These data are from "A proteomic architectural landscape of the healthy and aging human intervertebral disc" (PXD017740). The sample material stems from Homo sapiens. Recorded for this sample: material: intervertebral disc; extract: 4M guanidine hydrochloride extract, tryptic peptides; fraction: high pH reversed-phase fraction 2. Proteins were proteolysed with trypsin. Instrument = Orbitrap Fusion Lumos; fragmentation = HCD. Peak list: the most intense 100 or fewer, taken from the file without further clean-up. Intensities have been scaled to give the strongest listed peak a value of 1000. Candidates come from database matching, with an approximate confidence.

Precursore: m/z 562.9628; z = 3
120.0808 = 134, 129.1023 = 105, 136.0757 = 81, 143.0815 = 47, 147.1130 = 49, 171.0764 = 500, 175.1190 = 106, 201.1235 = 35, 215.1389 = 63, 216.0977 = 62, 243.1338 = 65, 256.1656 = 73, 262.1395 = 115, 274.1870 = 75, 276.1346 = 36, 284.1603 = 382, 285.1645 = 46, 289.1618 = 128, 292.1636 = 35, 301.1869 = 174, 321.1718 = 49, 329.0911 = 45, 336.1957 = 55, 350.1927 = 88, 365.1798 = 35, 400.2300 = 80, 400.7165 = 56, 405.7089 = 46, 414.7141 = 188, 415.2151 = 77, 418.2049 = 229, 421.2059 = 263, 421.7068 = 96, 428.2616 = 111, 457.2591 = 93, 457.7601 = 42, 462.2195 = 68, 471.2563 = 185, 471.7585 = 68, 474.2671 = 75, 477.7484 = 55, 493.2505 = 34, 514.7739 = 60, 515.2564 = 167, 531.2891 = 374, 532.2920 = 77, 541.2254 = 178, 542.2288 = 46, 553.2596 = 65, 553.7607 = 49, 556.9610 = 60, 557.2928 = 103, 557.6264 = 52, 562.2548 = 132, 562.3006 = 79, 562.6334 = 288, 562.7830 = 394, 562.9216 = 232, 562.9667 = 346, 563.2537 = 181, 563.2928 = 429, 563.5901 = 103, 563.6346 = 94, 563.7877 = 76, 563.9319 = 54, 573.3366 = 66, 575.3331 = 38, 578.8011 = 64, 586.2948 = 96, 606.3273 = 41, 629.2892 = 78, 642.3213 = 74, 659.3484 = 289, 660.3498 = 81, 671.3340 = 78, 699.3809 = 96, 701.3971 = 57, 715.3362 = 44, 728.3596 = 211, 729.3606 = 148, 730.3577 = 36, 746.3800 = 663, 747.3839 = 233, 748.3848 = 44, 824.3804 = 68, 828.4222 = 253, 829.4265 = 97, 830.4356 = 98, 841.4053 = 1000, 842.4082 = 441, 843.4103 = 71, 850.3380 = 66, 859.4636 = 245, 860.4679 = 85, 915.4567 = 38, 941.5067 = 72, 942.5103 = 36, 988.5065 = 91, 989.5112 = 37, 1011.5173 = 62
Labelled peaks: 175.1190 y1; 289.1618 y2; 418.2049 y3; 531.2891 y4; 659.3484 y5; 746.3800 y6; 859.4636 y7; 988.5065 y8; 400.2300 b3; 515.2564 b4; 586.2948 b5; 699.3809 b6; 350.1927 b6^2+; 828.4222 b7; 414.7141 b7^2+; 941.5067 b8; 471.2563 b8^2+; 514.7739 b9^2+; 578.8011 b10^2+; 642.3213 y5-NH3; 321.1718 y5-H2O^2+; 365.1798 y6-NH3^2+; 405.7089 b7-H2O^2+; 1011.5173 b9-NH3; 556.9610 p-H2O^3+; 557.2928 p-NH3^3+; 562.9667 p^3+; 201.1235 int(LS); 215.1389 int(LE-CO); 216.0977 int(SQ); 243.1338 int(LE); 415.2151 b7^2+ isotope; 471.7585 b8^2+ isotope; 532.2920 y4 isotope; 557.6264 p-NH3^3+ isotope; 660.3498 y5 isotope; 747.3839 y6 isotope; 748.3848 y6 2nd isotope; 829.4265 b7 isotope; 830.4356 b7 2nd isotope; 860.4679 y7 isotope; 942.5103 b8 isotope; 989.5112 y8 isotope
First choice: KRDN(+0.98)ALELSQLENR (0.99)
Molecular formula: C69H119N23O26 | Monoisotopic mass: 1685.8697 Da | Bonds covered: 11 of 13 | Source protein: Angiopoietin-related protein 2 (ANGPTL2, Q9UKU9) | Position in protein: 148-161 | Observed mass: 1685.867 Da